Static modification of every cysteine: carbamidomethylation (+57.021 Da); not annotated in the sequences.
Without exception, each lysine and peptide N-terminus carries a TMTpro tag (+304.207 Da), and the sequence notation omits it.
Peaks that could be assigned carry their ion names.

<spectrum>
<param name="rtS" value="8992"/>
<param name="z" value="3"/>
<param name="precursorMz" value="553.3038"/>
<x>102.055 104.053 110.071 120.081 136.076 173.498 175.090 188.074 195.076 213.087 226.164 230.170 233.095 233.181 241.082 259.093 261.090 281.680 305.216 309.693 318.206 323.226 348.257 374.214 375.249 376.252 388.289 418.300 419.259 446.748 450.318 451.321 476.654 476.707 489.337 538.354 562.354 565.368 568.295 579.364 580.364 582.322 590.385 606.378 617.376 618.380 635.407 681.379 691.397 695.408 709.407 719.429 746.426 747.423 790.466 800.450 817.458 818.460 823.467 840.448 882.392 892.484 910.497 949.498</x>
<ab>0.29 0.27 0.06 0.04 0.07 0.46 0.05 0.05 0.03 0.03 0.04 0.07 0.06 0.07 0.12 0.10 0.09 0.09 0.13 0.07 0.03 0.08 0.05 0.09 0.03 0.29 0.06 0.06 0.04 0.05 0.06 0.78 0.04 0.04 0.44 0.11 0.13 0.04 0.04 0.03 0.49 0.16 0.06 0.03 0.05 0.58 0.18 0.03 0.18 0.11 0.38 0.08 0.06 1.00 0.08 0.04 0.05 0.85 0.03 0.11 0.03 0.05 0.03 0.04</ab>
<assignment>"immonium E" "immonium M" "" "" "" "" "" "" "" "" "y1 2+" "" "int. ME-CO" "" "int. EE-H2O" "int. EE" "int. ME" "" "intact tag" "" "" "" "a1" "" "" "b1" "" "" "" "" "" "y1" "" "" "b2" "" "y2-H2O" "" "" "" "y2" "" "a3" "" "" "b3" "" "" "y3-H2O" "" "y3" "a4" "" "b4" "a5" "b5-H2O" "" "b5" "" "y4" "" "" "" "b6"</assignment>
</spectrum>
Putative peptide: ALEEAMEQ[+0.9840]K (99%)
Precursor error: +0.4 ppm | Backbone bonds with an ion: 8 of 8 | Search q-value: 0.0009 | Neutral mass: 1656.890 Da | Residues whose order the peaks leave open: none

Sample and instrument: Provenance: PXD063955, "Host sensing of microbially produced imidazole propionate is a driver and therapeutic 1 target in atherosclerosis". The biological material was derived from Mus musculus. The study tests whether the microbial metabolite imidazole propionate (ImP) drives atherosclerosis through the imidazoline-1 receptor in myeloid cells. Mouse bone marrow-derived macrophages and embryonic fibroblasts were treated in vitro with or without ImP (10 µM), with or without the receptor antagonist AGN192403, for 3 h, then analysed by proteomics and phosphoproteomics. Digested with trypsin. Peptides were fragmented with HCD and the spectra were recorded on Orbitrap Fusion.